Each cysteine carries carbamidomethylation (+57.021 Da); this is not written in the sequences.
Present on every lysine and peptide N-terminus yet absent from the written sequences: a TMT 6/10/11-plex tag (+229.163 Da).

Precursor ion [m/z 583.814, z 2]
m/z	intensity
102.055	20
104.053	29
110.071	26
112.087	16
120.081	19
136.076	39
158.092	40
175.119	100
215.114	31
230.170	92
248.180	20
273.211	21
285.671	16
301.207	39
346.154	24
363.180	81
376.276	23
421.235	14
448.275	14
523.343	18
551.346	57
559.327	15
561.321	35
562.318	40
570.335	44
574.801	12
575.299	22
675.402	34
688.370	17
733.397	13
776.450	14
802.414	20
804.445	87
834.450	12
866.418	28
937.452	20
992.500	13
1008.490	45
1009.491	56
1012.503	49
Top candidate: AFNLEMGR
Est. probability: 0.99
Elemental formula: C48[13C]4H84N13[15N]O14S; Theoretical neutral mass: 1165.6117 Da; Precursor neutral mass: 1165.613 Da
Assignments: 175.119 is y1, 363.180 is y3, 866.418 is y7, 301.207 is b1, 448.275 is b2, 562.318 is b3, 675.402 is b4, 804.445 is b5, 992.500 is b7, 158.092 is y1-NH3, 215.114 is y2-NH3, 346.154 is y3-NH3, 273.211 is a1, 776.450 is a5, 574.801 is precursor-H2O++, 575.299 is precursor-NH3++, 102.055 is imm E, 104.053 is imm M, 112.087 is imm R-NH3, 120.081 is imm F, 230.170 is whole tag
Another precursor seems to contribute: SIEENLTYPGQIR/3 at m/z 583.65, with 559.327 is b3, 570.335 is y5, 688.370 is b4, 733.397 is y6, 802.414 is b5, 834.450 is y7

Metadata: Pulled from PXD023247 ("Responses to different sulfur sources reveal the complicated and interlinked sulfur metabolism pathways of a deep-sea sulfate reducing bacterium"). This one is from Oceanidesulfovibrio marinus. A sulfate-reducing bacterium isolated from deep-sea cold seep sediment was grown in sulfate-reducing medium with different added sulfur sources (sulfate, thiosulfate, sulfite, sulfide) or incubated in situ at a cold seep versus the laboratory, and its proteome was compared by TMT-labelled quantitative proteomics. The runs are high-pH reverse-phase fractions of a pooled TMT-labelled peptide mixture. Sample details: run type: fraction series; strain: CS1; material: cells. Cleaved with trypsin. Fragmentation was carried out by HCD, with Q Exactive Plus as the instrument.